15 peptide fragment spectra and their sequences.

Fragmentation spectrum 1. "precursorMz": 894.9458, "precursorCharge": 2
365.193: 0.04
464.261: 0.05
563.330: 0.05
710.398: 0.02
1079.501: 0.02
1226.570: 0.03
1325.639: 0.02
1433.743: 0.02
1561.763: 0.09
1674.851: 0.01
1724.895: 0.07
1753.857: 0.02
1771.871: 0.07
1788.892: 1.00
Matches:
  NLHVVFTM(ox)NPSSEGLK | 90%
Monoisotopic mass: 1787.8876 Da
Error: -5.9 ppm
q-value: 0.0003
Identified fragments: b3 at 365.193, b4 at 464.261, b5 at 563.330, b6 at 710.398, y10 at 1079.501, y11 at 1226.570, y12 at 1325.639, y14 at 1561.763, y15 at 1674.851, precursor at 1788.892

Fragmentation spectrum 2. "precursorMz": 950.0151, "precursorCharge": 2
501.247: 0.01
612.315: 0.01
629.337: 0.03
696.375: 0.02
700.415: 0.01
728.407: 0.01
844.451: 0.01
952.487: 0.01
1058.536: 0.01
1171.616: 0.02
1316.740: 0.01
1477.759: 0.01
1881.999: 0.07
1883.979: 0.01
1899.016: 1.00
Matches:
  KVTNWVLNTFLC(cam)YLK | 90%
Monoisotopic mass: 1898.0124 Da
Error: +1.7 ppm
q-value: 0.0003
Identified fragments: b5-NH3 at 612.315, b5 at 629.337, y5 at 696.375, a6 at 700.415, b6 at 728.407, y8 at 1058.536, y9 at 1171.616, b11 at 1316.740, precursor at 1899.016

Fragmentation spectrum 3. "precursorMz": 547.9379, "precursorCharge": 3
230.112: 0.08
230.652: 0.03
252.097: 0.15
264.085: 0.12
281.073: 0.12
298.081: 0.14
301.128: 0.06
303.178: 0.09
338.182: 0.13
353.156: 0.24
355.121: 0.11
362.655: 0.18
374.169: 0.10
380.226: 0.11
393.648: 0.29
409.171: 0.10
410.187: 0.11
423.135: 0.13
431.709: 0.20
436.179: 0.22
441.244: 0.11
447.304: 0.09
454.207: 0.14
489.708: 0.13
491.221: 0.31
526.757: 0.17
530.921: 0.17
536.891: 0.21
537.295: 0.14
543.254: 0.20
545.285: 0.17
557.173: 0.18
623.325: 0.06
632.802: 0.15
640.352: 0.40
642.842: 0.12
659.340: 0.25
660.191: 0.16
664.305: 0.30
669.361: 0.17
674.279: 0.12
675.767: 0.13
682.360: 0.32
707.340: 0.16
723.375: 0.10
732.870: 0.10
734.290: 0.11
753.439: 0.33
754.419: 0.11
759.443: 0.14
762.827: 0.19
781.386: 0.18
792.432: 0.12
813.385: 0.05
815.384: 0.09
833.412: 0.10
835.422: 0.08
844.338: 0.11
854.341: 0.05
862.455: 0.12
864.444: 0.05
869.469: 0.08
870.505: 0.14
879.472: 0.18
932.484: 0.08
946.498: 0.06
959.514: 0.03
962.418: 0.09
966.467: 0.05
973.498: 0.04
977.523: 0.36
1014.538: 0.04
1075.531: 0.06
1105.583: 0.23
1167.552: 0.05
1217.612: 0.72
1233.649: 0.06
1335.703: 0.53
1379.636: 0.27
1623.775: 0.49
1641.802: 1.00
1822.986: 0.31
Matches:
  C(cam)FTQQSHLSIHQR | 99%
Monoisotopic mass: 1640.7842 Da
Error: +4.7 ppm
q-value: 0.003
Identified fragments: y2 at 303.178, b7-H2O^2 at 436.179, y5-NH3 at 623.325, y5 at 640.352, y11-NH3^2 at 659.340, y12-NH3^2 at 732.870, b6-H2O at 734.290, y6 at 753.439, y8-H2O at 959.514, y8 at 977.523, y9 at 1105.583, y10 at 1233.649, precursor at 1641.802

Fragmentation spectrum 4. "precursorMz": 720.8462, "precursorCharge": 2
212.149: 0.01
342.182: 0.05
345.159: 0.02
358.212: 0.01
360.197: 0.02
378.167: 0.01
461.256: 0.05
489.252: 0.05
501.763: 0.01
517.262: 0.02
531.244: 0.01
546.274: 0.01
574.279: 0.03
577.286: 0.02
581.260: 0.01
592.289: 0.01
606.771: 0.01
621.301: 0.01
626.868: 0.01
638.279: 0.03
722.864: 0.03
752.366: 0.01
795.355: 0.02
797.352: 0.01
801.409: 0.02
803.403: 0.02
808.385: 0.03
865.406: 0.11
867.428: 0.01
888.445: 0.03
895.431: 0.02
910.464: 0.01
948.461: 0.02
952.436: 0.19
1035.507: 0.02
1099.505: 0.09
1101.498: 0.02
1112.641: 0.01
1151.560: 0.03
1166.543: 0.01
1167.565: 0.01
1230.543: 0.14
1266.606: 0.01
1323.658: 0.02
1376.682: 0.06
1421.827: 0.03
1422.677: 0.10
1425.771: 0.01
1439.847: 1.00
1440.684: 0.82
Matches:
  PIMFSGGIGSM(ox)EAK | 90%
Monoisotopic mass: 1439.6789 Da
Error: -0.7 ppm
Identified fragments: b3 at 342.182, a4 at 461.256, b4 at 489.252, y5-CH4SO at 517.262, y6-CH4SO at 574.279, y5 at 581.260, y12-H2O^2 at 606.771, y6 at 638.279, y9-CH4SO at 801.409, b8 at 803.403, y8 at 808.385, y9 at 865.406, y10-CH4SO at 888.445, y10 at 952.436, y11-CH4SO at 1035.507, y11 at 1099.505, y12-CH4SO at 1166.543, y12 at 1230.543, precursor at 1440.684

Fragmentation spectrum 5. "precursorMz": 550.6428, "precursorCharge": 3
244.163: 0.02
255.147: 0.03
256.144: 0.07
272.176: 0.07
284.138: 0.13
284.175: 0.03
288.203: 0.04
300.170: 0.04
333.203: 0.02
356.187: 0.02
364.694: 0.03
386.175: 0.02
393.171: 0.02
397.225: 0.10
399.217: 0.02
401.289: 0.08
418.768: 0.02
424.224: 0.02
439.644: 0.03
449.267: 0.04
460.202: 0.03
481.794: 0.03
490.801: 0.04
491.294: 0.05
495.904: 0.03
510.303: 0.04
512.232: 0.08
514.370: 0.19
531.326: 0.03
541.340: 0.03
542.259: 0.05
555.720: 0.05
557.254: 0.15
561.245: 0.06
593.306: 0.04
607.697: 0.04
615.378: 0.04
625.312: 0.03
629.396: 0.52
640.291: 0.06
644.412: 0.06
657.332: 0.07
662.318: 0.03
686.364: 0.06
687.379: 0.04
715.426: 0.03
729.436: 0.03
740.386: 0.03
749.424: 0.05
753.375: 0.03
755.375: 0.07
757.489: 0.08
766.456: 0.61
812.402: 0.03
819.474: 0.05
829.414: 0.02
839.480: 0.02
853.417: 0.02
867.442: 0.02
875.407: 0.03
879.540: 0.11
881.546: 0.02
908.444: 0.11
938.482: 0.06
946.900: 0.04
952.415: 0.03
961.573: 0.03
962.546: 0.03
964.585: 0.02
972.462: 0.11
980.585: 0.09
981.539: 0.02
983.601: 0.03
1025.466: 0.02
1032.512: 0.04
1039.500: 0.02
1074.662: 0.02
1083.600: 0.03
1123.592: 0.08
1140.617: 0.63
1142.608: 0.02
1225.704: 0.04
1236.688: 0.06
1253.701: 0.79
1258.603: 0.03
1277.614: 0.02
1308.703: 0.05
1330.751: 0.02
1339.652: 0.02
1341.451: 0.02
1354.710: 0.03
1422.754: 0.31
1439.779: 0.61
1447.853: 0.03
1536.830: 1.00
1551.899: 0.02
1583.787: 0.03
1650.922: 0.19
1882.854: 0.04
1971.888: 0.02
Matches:
  IPWLC(cam)TLHDILLR | 99%
Monoisotopic mass: 1648.9123 Da
Error: -3.5 ppm
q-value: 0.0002
Identified fragments: int. PW-CO at 256.144, int. WL-CO at 272.176, int. PW at 284.138, y2 at 288.203, int. WL at 300.170, b3 at 397.225, y3 at 401.289, int. WLC(cam) at 460.202, y8-H2O^2 at 481.794, y8^2 at 490.801, b4 at 510.303, int. C(cam)TLH at 512.232, y4 at 514.370, int. PWLC(cam) at 557.254, int. WLC(cam)T at 561.245, y5 at 629.396, y6-NH3 at 749.424, b6-H2O at 753.375, y6 at 766.456, y7 at 879.540, y8 at 980.585, y9-NH3 at 1123.592, y9 at 1140.617, y10 at 1253.701, y11-NH3 at 1422.754, y11 at 1439.779, y12 at 1536.830

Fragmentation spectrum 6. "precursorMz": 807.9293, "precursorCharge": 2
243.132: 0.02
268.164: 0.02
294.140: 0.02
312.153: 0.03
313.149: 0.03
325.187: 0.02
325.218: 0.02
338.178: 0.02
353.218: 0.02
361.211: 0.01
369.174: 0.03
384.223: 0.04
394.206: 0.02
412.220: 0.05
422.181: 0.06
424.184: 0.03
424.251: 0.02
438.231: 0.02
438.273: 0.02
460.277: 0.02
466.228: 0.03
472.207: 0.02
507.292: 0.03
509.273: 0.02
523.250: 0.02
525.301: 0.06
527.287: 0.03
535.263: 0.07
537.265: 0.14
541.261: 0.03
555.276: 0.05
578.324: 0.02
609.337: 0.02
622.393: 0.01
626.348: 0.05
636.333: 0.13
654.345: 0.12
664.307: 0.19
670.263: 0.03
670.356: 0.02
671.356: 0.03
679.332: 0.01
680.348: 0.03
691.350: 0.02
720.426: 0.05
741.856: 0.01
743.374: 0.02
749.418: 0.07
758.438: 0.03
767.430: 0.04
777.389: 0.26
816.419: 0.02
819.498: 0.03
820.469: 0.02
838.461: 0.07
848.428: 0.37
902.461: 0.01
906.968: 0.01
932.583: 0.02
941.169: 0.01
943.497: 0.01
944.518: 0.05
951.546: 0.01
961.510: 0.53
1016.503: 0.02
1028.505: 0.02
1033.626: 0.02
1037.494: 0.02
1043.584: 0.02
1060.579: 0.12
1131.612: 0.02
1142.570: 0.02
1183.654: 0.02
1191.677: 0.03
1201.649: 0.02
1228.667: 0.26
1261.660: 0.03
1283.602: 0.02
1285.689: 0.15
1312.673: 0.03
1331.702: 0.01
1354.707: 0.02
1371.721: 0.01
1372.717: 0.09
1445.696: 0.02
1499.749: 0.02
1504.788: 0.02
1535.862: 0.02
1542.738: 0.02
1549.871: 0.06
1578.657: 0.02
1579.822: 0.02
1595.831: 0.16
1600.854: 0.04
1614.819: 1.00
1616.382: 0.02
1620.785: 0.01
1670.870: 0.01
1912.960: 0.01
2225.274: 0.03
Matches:
  ELSGPAVLAIELC(cam)SR | 99%
Monoisotopic mass: 1613.8447 Da
Error: -0.4 ppm
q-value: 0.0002
Identified fragments: b2 at 243.132, int. PAV at 268.164, b3-H2O at 312.153, int. SGPA at 313.149, int. GPAV at 325.187, b4-H2O at 369.174, y3 at 422.181, b5-H2O at 466.228, y4 at 535.263, b6-H2O at 537.265, b6 at 555.276, a7 at 626.348, b7-H2O at 636.333, b7 at 654.345, y5 at 664.307, b8-H2O at 749.418, b8 at 767.430, y6 at 777.389, b9 at 838.461, y7 at 848.428, y8-H2O at 943.497, b10 at 951.546, y8 at 961.510, y9 at 1060.579, y10 at 1131.612, y11 at 1228.667, y12 at 1285.689, y13-H2O at 1354.707, y13 at 1372.717

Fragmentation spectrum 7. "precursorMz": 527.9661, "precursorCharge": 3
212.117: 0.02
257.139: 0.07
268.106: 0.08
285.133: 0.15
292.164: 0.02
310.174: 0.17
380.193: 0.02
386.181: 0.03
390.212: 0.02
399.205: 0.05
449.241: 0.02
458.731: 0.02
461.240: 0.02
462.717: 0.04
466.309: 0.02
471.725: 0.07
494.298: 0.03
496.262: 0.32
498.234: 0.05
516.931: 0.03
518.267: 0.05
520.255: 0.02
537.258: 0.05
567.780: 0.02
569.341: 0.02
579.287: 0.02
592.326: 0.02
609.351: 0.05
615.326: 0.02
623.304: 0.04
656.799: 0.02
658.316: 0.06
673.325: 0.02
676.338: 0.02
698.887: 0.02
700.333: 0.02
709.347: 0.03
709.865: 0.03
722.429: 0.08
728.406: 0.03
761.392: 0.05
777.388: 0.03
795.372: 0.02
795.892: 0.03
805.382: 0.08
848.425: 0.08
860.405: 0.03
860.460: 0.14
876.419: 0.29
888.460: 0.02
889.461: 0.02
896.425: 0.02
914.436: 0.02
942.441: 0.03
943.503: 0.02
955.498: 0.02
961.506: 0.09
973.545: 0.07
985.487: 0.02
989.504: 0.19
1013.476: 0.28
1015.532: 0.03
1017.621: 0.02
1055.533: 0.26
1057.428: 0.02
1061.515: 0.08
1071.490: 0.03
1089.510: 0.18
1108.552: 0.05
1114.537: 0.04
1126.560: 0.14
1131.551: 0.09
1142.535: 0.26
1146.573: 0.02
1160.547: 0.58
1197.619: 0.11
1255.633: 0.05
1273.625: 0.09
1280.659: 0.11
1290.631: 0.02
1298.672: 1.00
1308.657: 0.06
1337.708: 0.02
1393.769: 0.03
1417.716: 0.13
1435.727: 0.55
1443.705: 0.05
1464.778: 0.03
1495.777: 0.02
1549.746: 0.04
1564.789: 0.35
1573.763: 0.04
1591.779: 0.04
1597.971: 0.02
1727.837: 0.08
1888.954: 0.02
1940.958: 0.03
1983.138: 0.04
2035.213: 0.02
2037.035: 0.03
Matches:
  AVQEHPVVLLPSHR | 90%
Monoisotopic mass: 1580.8787 Da
Error: -1.4 ppm
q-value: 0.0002
Identified fragments: y3 at 399.205, y4 at 496.262, y5 at 609.351, y6 at 722.429, b7 at 761.392, b8 at 860.460, b9 at 973.545, y9 at 1017.621, y12-H2O at 1393.769

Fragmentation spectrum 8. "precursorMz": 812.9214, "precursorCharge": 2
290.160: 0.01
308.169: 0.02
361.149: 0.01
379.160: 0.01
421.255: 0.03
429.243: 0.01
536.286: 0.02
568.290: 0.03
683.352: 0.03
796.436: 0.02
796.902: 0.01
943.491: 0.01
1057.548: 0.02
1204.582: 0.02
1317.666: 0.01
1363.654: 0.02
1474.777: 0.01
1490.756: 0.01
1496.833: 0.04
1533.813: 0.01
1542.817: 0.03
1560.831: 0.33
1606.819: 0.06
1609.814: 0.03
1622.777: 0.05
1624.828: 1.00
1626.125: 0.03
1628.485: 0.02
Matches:
  HAVLM(ox)NFLFTM(ox)LR | 90%
Monoisotopic mass: 1623.8265 Da
Error: +1.0 ppm
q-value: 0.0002
Identified fragments: b3-H2O at 290.160, b3 at 308.169, b4 at 421.255, y4 at 536.286, b5 at 568.290, y5 at 683.352, y6 at 796.436, y8 at 1057.548, y9 at 1204.582, y10 at 1317.666, precursor at 1624.828

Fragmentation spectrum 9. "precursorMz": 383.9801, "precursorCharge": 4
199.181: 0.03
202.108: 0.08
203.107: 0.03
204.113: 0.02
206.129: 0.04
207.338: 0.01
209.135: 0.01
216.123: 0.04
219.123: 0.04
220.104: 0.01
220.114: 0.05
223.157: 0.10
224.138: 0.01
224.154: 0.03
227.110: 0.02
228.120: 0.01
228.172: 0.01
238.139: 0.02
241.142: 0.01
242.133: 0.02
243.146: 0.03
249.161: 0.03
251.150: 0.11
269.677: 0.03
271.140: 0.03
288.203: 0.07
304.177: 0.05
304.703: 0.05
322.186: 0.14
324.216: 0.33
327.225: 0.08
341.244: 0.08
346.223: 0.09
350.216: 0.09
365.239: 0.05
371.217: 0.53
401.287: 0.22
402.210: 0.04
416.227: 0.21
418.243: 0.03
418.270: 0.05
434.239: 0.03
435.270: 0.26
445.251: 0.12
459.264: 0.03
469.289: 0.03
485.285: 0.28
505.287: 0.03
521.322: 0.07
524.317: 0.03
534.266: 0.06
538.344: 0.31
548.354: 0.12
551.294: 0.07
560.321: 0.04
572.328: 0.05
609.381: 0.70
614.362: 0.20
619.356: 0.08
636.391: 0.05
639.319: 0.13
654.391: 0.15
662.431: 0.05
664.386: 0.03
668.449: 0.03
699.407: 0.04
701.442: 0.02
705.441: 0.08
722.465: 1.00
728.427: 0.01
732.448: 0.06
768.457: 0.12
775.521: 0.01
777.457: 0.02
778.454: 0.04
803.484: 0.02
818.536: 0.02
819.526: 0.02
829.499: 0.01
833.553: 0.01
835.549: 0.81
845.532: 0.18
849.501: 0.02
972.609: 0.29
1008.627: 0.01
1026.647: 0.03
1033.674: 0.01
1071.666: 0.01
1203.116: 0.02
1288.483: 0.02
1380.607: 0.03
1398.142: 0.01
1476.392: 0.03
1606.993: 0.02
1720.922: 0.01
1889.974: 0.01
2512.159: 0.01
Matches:
  FSNLVHLLAHLLR | 99%
Monoisotopic mass: 1531.8987 Da
Error: -4.8 ppm
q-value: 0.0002
Identified fragments: int. HL-CO at 223.157, int. HL at 251.150, y4^2 at 269.677, y2 at 288.203, int. LAH at 322.186, int. LVH at 350.216, y3 at 401.287, int. HLLA at 435.270, y4-NH3 at 521.322, y4 at 538.344, y5 at 609.381, y6-NH3 at 705.441, y6 at 722.465, y7 at 835.549, y8 at 972.609, y9 at 1071.666

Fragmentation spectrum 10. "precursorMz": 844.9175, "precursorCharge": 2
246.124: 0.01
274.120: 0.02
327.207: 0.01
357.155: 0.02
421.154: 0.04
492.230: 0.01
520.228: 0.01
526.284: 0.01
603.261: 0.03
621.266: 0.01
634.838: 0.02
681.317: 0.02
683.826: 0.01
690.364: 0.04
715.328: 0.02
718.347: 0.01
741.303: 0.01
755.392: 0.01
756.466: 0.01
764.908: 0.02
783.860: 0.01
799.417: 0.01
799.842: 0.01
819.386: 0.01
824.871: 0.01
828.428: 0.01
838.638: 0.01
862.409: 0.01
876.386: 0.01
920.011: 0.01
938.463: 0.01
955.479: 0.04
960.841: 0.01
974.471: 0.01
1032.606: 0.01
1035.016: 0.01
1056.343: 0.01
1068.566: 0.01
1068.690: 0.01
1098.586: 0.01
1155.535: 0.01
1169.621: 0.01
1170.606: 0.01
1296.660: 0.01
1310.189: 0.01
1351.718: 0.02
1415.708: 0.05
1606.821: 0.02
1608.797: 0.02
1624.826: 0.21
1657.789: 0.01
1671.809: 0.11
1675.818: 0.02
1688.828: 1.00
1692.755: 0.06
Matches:
  C(cam)IM(ox)VTLQHTAEEIK | 99%
Monoisotopic mass: 1687.8273 Da
Error: -4.1 ppm
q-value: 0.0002
Identified fragments: a2 at 246.124, b2 at 274.120, b3-CH4SO at 357.155, b3 at 421.154, a4 at 492.230, b4 at 520.228, b5-H2O at 603.261, b5 at 621.266, y11^2 at 634.838, y6 at 690.364, b12^2 at 715.328, y13^2 at 764.908, b7 at 862.409, y8-NH3 at 938.463, y8 at 955.479, y9 at 1068.566, y10 at 1169.621, y12-CH4SO at 1351.718, y12 at 1415.708, precursor at 1688.828

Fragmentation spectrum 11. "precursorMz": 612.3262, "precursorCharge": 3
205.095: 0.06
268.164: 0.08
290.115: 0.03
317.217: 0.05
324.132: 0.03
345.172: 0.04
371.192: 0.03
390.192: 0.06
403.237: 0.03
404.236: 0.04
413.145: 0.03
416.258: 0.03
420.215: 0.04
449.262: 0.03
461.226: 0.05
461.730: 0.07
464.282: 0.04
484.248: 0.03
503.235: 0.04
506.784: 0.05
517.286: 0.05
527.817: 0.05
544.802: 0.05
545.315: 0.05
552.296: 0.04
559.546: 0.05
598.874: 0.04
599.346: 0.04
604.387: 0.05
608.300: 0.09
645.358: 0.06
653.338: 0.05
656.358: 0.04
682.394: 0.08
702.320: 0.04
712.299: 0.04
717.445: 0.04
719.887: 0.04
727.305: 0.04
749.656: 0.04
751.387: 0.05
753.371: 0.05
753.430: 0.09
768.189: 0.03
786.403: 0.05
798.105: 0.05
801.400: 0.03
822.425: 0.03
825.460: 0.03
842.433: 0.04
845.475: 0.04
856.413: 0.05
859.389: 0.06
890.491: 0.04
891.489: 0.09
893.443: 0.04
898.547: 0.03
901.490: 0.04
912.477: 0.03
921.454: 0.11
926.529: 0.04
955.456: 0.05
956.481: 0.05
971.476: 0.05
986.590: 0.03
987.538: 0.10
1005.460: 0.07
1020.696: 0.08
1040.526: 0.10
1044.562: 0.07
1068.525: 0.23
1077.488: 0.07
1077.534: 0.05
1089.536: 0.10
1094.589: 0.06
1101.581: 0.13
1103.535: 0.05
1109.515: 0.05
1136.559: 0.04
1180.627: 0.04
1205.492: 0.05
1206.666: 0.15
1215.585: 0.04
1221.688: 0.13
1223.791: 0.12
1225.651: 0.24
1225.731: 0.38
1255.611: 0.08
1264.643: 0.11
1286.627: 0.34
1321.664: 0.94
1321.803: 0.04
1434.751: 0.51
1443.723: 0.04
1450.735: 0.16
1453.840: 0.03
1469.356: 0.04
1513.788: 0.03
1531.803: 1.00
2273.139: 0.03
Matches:
  FGVPLGYGGPHAAFFAVK | 99%
Monoisotopic mass: 1833.9566 Da
Error: +0.1 ppm
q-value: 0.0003
Identified fragments: b2 at 205.095, int. PLG at 268.164, y3 at 317.217, y4 at 464.282, y6 at 682.394, y7 at 753.430, y8 at 890.491, y9 at 987.538, y10 at 1044.562, y11 at 1101.581, y12 at 1264.643, y13 at 1321.664, y14 at 1434.751, y15 at 1531.803

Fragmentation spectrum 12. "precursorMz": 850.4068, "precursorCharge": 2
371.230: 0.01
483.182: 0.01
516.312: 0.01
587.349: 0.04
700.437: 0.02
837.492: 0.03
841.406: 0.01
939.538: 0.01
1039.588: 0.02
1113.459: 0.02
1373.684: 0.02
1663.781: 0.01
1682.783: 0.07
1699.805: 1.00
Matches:
  (pyro)-QNTC(cam)SSTTHLAQQLK | 90%
Monoisotopic mass: 1698.7995 Da
Error: -0.3 ppm
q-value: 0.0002
Identified fragments: y3-NH3 at 371.230, y4 at 516.312, y5 at 587.349, y6 at 700.437, y7 at 837.492, precursor-H2O^2 at 841.406, y9 at 1039.588, b10 at 1113.459, y12 at 1373.684, precursor at 1699.805

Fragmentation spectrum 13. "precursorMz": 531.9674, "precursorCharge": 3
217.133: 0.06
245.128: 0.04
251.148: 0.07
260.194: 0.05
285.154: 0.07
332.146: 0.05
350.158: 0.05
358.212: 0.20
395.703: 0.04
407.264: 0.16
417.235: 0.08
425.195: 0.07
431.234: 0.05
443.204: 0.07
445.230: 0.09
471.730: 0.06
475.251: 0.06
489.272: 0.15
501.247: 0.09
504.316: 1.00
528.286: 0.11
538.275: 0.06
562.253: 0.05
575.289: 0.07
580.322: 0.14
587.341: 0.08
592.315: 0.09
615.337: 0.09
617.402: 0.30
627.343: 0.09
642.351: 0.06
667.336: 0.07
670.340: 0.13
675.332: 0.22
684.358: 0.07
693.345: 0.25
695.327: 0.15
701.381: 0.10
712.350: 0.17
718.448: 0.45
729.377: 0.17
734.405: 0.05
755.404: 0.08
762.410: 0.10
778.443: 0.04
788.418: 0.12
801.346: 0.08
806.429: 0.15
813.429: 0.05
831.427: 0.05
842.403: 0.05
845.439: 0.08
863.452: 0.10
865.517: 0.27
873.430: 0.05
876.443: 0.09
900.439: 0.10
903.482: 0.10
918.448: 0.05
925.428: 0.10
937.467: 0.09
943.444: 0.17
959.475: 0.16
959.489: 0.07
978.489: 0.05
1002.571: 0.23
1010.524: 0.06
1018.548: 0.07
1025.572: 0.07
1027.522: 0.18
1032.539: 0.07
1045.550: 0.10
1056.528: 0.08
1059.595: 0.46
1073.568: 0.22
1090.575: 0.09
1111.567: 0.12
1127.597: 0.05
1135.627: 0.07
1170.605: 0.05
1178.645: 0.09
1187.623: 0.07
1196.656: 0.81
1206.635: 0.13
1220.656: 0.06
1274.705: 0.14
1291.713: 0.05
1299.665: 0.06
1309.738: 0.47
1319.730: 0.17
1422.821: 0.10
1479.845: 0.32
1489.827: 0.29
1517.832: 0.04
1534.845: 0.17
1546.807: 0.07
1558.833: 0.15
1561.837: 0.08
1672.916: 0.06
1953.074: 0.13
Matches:
  NGLLHGHFTLPFLK | 99%
Monoisotopic mass: 1592.8827 Da
Error: -1.5 ppm
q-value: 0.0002
Identified fragments: int. PF-CO at 217.133, int. PF at 245.128, int. LH at 251.148, y2 at 260.194, b3 at 285.154, int. HGH at 332.146, int. LPF at 358.212, y3 at 407.264, int. GHFT at 443.204, int. LHGH at 445.230, y4 at 504.316, b6-NH3 at 575.289, b6 at 592.315, y5 at 617.402, a7 at 701.381, b7-NH3 at 712.350, y6 at 718.448, b7 at 729.377, y7 at 865.517, b8 at 876.443, b9-H2O at 959.489, y8 at 1002.571, y9 at 1059.595, b10 at 1090.575, b11-NH3 at 1170.605, y10-H2O at 1178.645, b11 at 1187.623, y10 at 1196.656, y11 at 1309.738, y12 at 1422.821, y13 at 1479.845

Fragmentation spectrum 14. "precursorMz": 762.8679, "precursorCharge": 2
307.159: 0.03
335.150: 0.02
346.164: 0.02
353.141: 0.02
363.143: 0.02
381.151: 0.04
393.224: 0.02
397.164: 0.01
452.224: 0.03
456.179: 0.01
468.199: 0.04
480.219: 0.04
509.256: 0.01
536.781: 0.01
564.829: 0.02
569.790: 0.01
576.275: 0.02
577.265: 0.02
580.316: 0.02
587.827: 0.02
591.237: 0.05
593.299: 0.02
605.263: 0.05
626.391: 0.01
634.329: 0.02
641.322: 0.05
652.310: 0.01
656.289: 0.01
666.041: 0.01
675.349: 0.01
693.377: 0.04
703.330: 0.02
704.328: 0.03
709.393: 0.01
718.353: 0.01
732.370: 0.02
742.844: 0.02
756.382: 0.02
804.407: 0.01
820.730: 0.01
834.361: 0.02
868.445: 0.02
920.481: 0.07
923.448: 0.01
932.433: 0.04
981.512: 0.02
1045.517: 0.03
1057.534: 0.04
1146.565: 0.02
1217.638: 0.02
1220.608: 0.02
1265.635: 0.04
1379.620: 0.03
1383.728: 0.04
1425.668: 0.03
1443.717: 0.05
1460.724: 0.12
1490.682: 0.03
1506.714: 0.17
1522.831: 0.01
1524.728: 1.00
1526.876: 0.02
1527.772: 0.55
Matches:
  ENHVLVELHM(ox)C(cam)K | 85%
Monoisotopic mass: 1523.7225 Da
Error: -0.8 ppm
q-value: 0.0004
Identified fragments: b3-H2O at 363.143, b3 at 381.151, a4 at 452.224, b4 at 480.219, b5-NH3 at 576.275, y4 at 591.237, b5 at 593.299, y10^2 at 641.322, b6-NH3 at 675.349, y7 at 932.433, y8-CH4SO at 981.512, y8 at 1045.517, y10-CH4SO at 1217.638, precursor at 1524.728

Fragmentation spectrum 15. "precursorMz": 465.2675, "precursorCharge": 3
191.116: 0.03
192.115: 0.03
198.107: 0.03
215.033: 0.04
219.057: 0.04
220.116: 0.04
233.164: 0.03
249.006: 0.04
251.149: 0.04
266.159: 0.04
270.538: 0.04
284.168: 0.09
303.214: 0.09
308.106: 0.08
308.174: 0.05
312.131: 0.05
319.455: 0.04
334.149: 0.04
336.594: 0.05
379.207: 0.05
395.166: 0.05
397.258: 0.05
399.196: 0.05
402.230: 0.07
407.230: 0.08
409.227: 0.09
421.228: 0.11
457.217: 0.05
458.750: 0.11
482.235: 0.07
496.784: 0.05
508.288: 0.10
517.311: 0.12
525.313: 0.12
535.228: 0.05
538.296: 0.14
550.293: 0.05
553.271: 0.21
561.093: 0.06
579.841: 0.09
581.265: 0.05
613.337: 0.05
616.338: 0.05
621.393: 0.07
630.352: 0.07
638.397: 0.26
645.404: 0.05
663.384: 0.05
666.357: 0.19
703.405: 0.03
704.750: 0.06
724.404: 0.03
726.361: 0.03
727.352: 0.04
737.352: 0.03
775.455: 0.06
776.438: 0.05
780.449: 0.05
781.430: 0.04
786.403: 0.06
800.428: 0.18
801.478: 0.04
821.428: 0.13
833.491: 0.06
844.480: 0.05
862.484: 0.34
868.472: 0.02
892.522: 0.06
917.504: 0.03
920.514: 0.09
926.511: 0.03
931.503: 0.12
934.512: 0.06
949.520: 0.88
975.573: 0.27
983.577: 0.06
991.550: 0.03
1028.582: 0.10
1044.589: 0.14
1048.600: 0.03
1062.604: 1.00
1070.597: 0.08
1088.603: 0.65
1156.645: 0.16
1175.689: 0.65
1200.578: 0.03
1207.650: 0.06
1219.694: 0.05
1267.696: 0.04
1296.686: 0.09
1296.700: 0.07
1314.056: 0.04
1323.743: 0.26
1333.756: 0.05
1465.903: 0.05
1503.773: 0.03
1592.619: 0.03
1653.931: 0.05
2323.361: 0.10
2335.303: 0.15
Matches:
  AFIISSHLQIHK | 99%
Monoisotopic mass: 1392.7878 Da
Error: -5.1 ppm
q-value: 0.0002
Identified fragments: a2 at 191.116, y2-H2O at 266.159, y2 at 284.168, int. SSH at 312.131, int. HLQ at 379.207, y3 at 397.258, y4-NH3 at 508.288, y4 at 525.313, y10-NH3^2 at 579.841, y5 at 638.397, y6 at 775.455, y7-H2O at 844.480, y7 at 862.484, y8-H2O at 931.503, y8 at 949.520, y9-H2O at 1044.589, y9 at 1062.604, y10 at 1175.689

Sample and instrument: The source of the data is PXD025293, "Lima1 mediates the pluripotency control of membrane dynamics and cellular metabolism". Species sampled: Mus musculus. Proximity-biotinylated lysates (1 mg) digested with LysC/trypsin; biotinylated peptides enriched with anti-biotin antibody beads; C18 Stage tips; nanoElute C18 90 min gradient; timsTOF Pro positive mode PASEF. Enzyme used for proteolysis: trypsin. Spectra from timsTOF Pro. Multiply charged fragments may be listed at their singly charged m/z, since the data were charge-deconvoluted.